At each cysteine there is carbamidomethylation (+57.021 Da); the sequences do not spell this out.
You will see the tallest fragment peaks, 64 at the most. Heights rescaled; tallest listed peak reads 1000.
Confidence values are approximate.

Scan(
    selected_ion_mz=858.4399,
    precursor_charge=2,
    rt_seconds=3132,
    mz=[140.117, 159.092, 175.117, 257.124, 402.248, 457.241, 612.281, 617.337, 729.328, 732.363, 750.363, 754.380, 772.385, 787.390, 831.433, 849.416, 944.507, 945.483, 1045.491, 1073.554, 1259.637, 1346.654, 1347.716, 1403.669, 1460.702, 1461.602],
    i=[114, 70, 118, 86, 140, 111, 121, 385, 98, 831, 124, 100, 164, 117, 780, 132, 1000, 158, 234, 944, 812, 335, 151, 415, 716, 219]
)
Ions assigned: 175.117 -> y1; 402.248 -> y4; 617.337 -> y6; 732.363 -> y7; 831.433 -> y8; 944.507 -> y9; 1073.554 -> y10; 1259.637 -> y11; 1346.654 -> y12; 1403.669 -> y13; 1460.702 -> y14; 787.390 -> y15++; 457.241 -> b6; 257.124 -> int(QGA); 159.092 -> immonium W
Putative peptide: AAIGGSWELVDSQGAVR
Estimated probability: 0.99
Chemical formula: C74H118N22O25; Calculated mass: 1714.8638 Da; Mass error: +0.8 ppm; Cleavages seen: 12 of 16; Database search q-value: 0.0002; Protein's organism: Drosophila melanogaster; Measured neutral mass: 1714.865 Da

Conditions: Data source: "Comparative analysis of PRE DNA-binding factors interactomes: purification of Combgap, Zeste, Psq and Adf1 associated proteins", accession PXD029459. Organism(s): Drosophila melanogaster. S2 nuclear extract immunoprecipitated with antibody-coupled protein A Sepharose, SDS elution, TCA precipitation, SDC reduction/alkylation, trypsin digestion, SDB-RPS StageTip cleanup; nanoLC C18 reverse phase, Orbitrap Fusion Lumos, DDA with HCD. The sample: strain: S2 cells; material: nuclear extract; extract: immunoprecipitation eluate. Protein digestion was performed with trypsin. Run on Orbitrap Fusion Lumos.